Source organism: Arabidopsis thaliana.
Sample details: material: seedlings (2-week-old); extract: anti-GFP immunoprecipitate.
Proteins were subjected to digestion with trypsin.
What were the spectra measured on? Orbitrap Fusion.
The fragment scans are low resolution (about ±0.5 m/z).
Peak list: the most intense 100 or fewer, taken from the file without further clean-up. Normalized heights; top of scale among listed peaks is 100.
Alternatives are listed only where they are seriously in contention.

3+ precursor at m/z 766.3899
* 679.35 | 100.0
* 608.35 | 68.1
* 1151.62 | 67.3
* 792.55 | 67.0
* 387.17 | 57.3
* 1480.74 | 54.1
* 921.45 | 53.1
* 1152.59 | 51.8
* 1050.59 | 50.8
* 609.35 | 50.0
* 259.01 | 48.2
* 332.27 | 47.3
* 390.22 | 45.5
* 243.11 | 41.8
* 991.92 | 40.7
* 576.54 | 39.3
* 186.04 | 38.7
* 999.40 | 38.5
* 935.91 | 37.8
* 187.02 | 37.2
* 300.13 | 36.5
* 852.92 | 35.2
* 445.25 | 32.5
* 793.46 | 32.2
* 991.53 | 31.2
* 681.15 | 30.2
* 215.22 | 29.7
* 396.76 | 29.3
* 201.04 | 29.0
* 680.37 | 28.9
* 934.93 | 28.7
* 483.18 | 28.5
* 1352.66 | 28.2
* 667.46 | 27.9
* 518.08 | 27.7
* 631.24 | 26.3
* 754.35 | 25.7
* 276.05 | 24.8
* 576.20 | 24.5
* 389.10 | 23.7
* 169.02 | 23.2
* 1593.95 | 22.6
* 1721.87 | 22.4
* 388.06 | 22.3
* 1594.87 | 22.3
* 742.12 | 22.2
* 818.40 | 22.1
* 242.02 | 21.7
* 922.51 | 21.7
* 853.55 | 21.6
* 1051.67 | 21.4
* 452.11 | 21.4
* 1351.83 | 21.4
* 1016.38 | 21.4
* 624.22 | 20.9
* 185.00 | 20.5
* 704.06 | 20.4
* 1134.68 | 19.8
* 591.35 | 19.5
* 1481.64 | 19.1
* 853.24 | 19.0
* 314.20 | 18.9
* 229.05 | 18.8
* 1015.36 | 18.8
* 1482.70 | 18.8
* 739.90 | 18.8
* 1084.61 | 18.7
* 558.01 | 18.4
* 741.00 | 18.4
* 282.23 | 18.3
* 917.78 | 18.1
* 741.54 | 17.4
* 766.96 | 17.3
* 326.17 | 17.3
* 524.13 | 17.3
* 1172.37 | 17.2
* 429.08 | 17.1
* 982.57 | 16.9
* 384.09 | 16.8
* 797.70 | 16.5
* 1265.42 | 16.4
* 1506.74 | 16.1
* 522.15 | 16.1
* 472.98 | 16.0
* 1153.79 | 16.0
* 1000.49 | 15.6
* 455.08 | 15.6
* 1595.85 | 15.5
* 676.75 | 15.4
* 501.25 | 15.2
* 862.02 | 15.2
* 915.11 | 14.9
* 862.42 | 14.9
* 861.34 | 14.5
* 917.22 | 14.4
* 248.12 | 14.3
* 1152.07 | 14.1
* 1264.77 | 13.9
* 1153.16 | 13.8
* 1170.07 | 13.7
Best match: [Acetyl]-ASLLLTSSSMITTSC[Carbamidomethyl]PSMVLR
Assignment confidence: confident, 99%
Modified residues: acetylation on the N-terminus and carbamidomethylation on C15
Elemental formula: C96H169N25O33S3
Calculated monoisotopic mass: 2296.1477 Da
Share of listed intensity explained: 14%
Bonds covered: 9 of 20
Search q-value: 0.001
Measured neutral mass: 2296.148 Da
Order not fixed by the main ion series: A1-S2, L5-S8, S9-M10, T13-S14, C15-M18, V19-R21
Explained peaks: 1151.62 [y10], 387.17 [y3], 1050.59 [y9], 576.54 [y10++], 935.91 [y17++], 201.04 [b2], 742.12 [y13++], 1051.67 [y9 isotope], 314.20 [b3], 501.25 [y4-NH3], 862.42 [y7], 1264.77 [y11]